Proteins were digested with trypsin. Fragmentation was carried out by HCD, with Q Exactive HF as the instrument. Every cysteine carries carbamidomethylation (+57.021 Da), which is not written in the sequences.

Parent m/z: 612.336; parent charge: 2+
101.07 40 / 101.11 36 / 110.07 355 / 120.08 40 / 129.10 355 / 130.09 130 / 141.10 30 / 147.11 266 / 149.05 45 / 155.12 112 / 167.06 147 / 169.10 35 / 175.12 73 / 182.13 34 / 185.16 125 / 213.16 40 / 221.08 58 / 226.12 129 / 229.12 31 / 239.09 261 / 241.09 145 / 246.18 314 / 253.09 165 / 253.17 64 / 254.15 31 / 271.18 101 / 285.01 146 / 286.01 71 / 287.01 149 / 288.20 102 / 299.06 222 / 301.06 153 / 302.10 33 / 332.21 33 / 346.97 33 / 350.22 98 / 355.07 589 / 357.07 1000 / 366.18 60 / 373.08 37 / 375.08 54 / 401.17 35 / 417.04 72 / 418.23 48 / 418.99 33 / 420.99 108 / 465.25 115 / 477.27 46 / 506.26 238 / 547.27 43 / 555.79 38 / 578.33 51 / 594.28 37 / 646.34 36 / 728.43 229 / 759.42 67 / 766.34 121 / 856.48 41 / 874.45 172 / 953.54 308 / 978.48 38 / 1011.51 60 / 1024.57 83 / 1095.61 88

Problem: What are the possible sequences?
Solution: LVHDIVEGDVK
Certainty: near certain

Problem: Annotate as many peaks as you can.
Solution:
- 101.11: imm K
- 110.07: imm H
- 129.10: y1-H2O
- 130.09: y1-NH3
- 147.11: y1
- 185.16: a2
- 213.16: b2
- 246.18: y2
- 302.10: internal EGD
- 332.21: b3-H2O
- 350.22: b3
- 366.18: internal HDI
- 401.17: internal VEGD
- 418.23: y4
- 465.25: b4
- 506.26: y9++
- 547.27: y5
- 555.79: y10++
- 578.33: b5
- 646.34: y6
- 759.42: y7
- 874.45: y8
- 978.48: b9
- 1011.51: y9

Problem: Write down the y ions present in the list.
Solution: y1, y2, y4, y5, y6, y7, y8, y9 and y10.

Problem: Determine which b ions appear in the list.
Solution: b2, b3, b4, b5 and b9.

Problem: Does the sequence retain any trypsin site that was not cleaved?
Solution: No site was missed.

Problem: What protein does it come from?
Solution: Radial spoke protein 17 (RSP17, Q27YT8), residues 892 to 902.